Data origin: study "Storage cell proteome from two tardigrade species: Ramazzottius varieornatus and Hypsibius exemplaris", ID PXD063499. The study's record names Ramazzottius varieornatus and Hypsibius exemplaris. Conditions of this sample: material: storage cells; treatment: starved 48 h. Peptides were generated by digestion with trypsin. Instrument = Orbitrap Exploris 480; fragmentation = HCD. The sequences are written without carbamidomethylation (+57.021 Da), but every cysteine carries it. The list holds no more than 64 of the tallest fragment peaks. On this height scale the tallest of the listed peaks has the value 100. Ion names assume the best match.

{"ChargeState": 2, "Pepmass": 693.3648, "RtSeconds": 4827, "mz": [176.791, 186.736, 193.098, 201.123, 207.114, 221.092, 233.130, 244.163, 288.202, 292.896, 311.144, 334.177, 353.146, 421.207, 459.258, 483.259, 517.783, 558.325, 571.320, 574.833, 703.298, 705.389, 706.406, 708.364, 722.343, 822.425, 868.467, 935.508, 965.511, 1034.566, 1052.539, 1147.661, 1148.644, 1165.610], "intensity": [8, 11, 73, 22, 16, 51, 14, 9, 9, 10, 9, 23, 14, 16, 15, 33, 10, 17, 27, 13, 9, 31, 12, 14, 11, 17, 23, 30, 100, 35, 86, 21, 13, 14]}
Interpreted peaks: y2 +PK = 244.163 | y4 +NT = 459.258 | y5 +V = 558.325 | y6 +F = 705.389 | y7 +Y = 868.467 | y8 +P = 965.511 | y8^2+ = 483.259 | y9 +S = 1052.539 | y10 +I = 1165.610 | b2 +GY = 221.092 | b3 +I = 334.177 | b4 +S = 421.207 | a2 = 193.098 | IS internal = 201.123
Likeliest peptide: GYISPYFVNTPK - 90%
PTMs: none
Calculated monoisotopic mass: 1384.7027 Da
Precursor mass error: +8.9 ppm
Explained intensity: 63%
Bonds covered: 8 of 11
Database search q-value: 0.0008
Protein match: Heat shock protein 60 (BV898_06826, A0A1W0WVE7)
Species: Hypsibius exemplaris
Observed mass: 1384.715 Da
Order taken from the database: G1-Y2, N9-T10, P11-K12